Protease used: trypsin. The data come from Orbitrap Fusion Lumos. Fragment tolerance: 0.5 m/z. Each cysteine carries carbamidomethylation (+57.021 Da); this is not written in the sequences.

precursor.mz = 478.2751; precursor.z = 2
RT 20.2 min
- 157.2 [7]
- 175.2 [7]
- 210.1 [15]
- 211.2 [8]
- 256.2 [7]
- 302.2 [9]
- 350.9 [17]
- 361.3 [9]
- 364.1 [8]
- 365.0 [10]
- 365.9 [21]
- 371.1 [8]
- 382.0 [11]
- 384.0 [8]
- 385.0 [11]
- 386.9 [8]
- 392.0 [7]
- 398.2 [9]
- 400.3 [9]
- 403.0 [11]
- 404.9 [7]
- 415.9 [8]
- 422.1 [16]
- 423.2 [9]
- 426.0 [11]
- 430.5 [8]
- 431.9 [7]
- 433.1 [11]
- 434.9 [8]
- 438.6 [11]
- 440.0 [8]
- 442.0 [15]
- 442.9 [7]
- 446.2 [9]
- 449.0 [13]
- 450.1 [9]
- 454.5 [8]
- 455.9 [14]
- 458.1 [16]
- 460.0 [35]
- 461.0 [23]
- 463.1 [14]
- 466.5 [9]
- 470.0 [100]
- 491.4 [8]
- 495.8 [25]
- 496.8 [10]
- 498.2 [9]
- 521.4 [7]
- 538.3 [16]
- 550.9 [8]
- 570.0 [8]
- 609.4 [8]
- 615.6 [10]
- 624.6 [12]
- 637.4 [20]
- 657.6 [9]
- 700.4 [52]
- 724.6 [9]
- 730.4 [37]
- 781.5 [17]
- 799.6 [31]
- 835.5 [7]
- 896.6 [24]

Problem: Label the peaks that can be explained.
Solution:
700.4 → y7
799.6 → y8
637.4 → b6
781.5 → b8
350.9 → y7++
538.3 → b5
302.2 → y6++ or y3-NH3
724.6 → b7
400.3 → y8++ or y4-H2O
609.4 → a6
256.2 → b2
521.4 → b5-NH3
157.2 → y1-H2O
175.2 → y1

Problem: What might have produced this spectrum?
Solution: RVPNAVSGR - 99%

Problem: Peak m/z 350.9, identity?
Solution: The ion y7++ gives the peak at m/z 350.9; it corresponds to the last 7 residues (PNAVSGR), charge 2+.

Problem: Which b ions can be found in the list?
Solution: b2, b5, b6, b7 and b8.

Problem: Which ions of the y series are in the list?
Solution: y1, y7 and y8.